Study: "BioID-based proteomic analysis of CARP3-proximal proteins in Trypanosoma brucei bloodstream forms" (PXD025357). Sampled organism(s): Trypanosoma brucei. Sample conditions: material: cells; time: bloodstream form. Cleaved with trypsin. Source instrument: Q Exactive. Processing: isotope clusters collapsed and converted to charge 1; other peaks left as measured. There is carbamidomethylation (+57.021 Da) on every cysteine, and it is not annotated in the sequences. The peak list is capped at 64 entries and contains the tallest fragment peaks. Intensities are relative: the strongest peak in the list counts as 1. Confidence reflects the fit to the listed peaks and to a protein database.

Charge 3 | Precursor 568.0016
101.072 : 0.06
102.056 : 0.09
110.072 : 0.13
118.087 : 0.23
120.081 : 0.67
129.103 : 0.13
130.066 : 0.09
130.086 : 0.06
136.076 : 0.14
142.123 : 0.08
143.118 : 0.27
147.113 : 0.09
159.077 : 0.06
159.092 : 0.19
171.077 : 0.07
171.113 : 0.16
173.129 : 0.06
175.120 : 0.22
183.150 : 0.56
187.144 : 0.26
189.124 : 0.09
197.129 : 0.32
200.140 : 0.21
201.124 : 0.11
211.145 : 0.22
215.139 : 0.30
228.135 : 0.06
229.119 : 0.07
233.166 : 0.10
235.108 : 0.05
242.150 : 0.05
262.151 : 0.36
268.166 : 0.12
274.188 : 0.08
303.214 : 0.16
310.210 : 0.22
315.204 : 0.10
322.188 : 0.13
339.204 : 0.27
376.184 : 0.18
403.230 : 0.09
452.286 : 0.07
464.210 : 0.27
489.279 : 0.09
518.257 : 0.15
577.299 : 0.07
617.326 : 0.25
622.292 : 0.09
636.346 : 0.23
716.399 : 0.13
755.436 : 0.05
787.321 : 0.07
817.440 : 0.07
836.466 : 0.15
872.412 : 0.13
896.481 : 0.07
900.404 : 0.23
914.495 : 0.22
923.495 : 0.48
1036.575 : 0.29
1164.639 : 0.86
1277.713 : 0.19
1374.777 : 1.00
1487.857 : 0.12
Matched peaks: y1 +K = 147.113 | y2 +R = 303.214 | y4 +AD = 489.279 | y5 +F = 636.346 | y7 +SL = 836.466 | y8 +S = 923.495 | y9 +I = 1036.575 | y11 +GA = 1164.639 | y12 +I = 1277.713 | y13 +P = 1374.777 | y14 +I = 1487.857 | b2 +IT = 215.139 | y1-H2O = 129.103 | y1-NH3 = 130.086 | b2-H2O = 197.129 | b3-H2O = 310.210 | a2 = 187.144 | IG-CO internal = 143.118 | IG internal = 171.113 | IS-CO internal = 173.129 | IP-CO internal = 183.150 | IS internal = 201.124 | IP internal = 211.145 | IGA internal = 242.150 | PIG internal = 268.166 | PIGA internal = 339.204 | PIGAI internal = 452.286 | immonium F = 120.081
Candidate sequences: {"ITIPIGAISSLFADRK": "secure, 99%"}
Molecular formula: C78H132N20O22; Monoisotopic mass: 1700.9825 Da; Precursor error: +0.3 ppm; Explained intensity: 62%; Bond coverage: 11 of 15; Protein's organism: Trypanosoma brucei; Observed mass: 1700.983 Da; Residues whose order the peaks leave open: I1-T2, G6-A7, S10-L11, A13-D14